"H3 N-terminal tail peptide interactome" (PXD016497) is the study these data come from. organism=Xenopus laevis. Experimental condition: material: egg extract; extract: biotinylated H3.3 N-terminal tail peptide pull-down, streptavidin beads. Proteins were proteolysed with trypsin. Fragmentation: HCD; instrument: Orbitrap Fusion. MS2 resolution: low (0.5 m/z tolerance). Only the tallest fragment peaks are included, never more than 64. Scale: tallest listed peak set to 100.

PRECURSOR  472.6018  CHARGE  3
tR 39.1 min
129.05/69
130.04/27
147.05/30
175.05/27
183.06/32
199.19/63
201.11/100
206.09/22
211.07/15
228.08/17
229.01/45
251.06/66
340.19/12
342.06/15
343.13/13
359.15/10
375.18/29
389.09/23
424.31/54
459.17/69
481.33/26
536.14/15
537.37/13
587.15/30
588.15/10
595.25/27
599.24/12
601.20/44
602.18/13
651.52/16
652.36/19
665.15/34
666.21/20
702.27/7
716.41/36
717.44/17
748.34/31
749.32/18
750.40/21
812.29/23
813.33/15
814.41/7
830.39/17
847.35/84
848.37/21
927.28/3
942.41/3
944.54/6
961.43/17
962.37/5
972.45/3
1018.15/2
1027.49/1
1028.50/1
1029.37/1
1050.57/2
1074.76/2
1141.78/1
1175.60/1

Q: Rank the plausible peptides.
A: LLDINPYKPSQK (99%)

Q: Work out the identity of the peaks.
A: 129.05 -> y1-18, 147.05 -> y1, 199.19 -> a2, 228.08 -> b4^2, 251.06 -> y6^3, 342.06 -> b3, 359.15 -> y9^3, 424.31 -> y7^2, 459.17 -> y4, 481.33 -> y8^2, 587.15 -> y5, 588.15 -> y5 iso1, 595.25 -> y10^2, 750.40 -> y6, 830.39 -> y7-17, 847.35 -> y7, 848.37 -> y7 iso1, 944.54 -> y8-17, 961.43 -> y8, 962.37 -> y8 iso1

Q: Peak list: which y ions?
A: y1, y4, y5, y6, y7, y8, y9 and y10.

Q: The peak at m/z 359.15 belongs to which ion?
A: The peak at m/z 359.15 is assigned to y9^3, which represents the last 9 residues (INPYKPSQK), charge 3+.